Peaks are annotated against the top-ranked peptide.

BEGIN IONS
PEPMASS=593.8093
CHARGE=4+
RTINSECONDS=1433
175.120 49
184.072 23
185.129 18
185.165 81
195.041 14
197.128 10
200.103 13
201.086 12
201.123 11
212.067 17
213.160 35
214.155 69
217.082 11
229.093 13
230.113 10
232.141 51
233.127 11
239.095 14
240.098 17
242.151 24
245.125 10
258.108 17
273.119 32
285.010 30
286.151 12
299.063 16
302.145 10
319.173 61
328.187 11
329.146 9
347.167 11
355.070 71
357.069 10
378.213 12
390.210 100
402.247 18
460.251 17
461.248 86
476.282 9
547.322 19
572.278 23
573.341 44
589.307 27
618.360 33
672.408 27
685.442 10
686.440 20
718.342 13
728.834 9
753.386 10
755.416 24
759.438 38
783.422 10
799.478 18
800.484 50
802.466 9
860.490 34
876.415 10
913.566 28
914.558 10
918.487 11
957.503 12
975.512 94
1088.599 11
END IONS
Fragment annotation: 175.120 = y1, 319.173 = y3, 390.210 = y4, 461.248 = y5, 589.307 = y6, 718.342 = y7, 876.415 = y9, 242.151 = b2, 245.125 = y2-NH3, 302.145 = y3-NH3, 572.278 = y6-NH3, 286.151 = y6-H2O++, 214.155 = a2, 200.103 = internal AAG, 329.146 = internal AQE
Best hit: [Carbamidomethyl]-ALEDEKAKLAQELSAEQAAGSR
Estimated probability: 25%
Precursor neutral mass: 2371.208 Da

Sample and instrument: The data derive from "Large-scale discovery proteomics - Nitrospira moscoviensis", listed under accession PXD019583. Sample: Nitrospira moscoviensis. Sample conditions: strain: M-1; genome: NZ_CP011801.1; material: cells; medium: NOB mineral salts medium with nitrite; setting: membrane bioreactor, steady state; extract: membrane protein fraction (DDM solubilised). Enzyme: trypsin. The instrument in this experiment was Q Exactive.